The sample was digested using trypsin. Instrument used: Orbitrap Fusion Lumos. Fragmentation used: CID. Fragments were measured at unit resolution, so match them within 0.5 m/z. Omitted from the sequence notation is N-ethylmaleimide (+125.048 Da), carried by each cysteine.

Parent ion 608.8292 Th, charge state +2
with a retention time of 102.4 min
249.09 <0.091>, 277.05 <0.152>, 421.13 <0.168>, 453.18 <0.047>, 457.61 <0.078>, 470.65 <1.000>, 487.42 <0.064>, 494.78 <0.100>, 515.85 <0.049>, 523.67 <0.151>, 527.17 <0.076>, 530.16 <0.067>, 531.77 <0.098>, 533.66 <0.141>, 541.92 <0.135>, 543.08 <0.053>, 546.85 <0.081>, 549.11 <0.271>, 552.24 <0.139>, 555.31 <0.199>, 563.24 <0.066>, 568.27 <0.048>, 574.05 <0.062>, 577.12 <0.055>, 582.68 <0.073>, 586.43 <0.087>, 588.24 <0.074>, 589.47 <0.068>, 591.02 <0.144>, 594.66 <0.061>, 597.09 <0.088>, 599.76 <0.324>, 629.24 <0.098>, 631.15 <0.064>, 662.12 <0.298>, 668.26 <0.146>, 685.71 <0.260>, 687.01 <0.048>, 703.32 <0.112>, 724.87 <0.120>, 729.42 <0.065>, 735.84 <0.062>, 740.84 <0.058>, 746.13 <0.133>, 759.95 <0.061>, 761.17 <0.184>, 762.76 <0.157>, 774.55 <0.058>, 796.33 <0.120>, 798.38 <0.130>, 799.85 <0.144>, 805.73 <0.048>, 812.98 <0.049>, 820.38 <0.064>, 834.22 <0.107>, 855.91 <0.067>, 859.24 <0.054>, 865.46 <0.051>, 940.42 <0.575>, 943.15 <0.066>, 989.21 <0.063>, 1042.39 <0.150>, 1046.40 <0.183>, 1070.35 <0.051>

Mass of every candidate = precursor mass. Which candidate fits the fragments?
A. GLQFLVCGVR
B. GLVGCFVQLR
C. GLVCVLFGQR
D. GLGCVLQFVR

D
Counting the matched b and y ions gives 4 for A, 5 for B, 4 for C and 13 for D.

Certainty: firm
Peak annotations:
precursor-H2O²⁺: 599.76
y5: 662.12
y4: 549.11
b5: 555.31
y6: 761.17
y8: 1046.40
y3: 421.13
y8²⁺: 523.67
b9: 1042.39
b6: 668.26
b7: 796.33
a5: 527.17
b8: 943.15